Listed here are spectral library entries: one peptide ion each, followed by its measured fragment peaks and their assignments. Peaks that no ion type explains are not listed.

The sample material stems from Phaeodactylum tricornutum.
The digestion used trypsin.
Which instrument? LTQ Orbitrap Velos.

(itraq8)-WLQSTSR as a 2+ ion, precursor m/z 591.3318
101.07;0.20 (immonium Q)
112.09;0.19 (immonium R-17)
175.12;1.00 (y1)
245.12;0.31 (y2-17)
262.15;0.14 (y2)
346.17;0.11 (y3-17)
363.20;0.11 (y3)
450.23;0.30 (y4)
463.29;0.17 (a1)
491.29;0.49 (b1)
561.26;0.19 (y5-17)
578.29;0.47 (y5)
604.37;0.20 (b2)
691.37;0.81 (y6)
732.43;0.10 (b3)
Reliability: 99%

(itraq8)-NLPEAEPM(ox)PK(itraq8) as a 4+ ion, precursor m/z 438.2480
102.06;0.06 (immonium E)
199.11;0.06 (int. PE-28)
201.09;0.04 (int. EA)
227.10;0.14 (int. PE)
245.10;0.15 (int. PM(ox))
274.69;0.18 (y2^2+)
298.14;0.11 (int. PEA)
305.21;0.09 (cleaved tag)
391.26;0.04 (a1)
396.73;0.15 (y4^2+)
419.25;1.00 (b1)
427.18;0.32 (int. PEAE)
451.32;0.27 (y1)
504.34;0.10 (a2)
524.24;0.08 (int. PEAEP)
532.34;0.33 (b2)
548.37;0.70 (y2)
577.82;0.09 (y8-64^2+)
609.82;0.10 (y8^2+)
671.27;0.05 (int. PEAEPM(ox))
728.46;0.08 (y4-64)
758.43;0.08 (b4)
792.46;0.15 (y4)
829.47;0.06 (b5)
958.51;0.04 (b6)
Reliability: 99%